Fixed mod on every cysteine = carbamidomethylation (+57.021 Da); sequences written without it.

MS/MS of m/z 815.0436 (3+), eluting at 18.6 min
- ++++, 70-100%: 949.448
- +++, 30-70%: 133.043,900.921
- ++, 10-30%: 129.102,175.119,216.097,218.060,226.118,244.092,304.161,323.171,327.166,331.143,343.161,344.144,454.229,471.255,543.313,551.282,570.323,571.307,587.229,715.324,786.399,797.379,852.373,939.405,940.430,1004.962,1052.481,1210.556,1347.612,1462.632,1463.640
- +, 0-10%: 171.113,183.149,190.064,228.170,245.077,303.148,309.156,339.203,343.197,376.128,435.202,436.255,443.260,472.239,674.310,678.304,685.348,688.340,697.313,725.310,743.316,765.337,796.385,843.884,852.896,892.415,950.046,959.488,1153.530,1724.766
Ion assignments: 175.119 = y1 +R, 304.161 = y2 +E, 678.304 = y6, 765.337 = y7 +S, 852.373 = y8 +S, 939.405 = y9 +S, 1052.481 = y10 +I, 1153.530 = y11 +T, 1210.556 = y12 +G, 1347.612 = y13 +H, 674.310 = y13²⁺, 1462.632 = y14 +D, 900.921 = y17²⁺ +PQI, 949.448 = y18²⁺ +P, 171.113 = b2 +IG, 331.143 = b3 +C, 796.385 = b15²⁺, 843.884 = y16-NH3²⁺, 892.415 = y17-NH3²⁺, 1004.962 = y19-NH3²⁺, 303.148 = a3, 190.064 = int(GC-CO), 216.097 = int(SQ), 218.060 = int(GC), 226.118 = int(QP), 323.171 = int(QPP), 339.203 = int(PQI), 376.128 = int(CSQ), 436.255 = int(PPQI), 454.229 = int(PQID), 551.282 = int(PPQID), 688.340 = int(PPQIDH), 133.043 = imm(C(cam)), 1463.640 = y14 13C
Interpretation: IGCSQPPQIDHGTISSSSSAEER
Estimated confidence: 99%
Precursor error: +0.3 ppm
Explained intensity: 65%
Backbone bonds with an ion: 15 of 22
Precursor neutral mass: 2442.109 Da
Order taken from the database: I1-G2, S4-Q5, P7-I9, S18-E21

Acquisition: Protease for the digest: trypsin. Spectrometer: Q Exactive.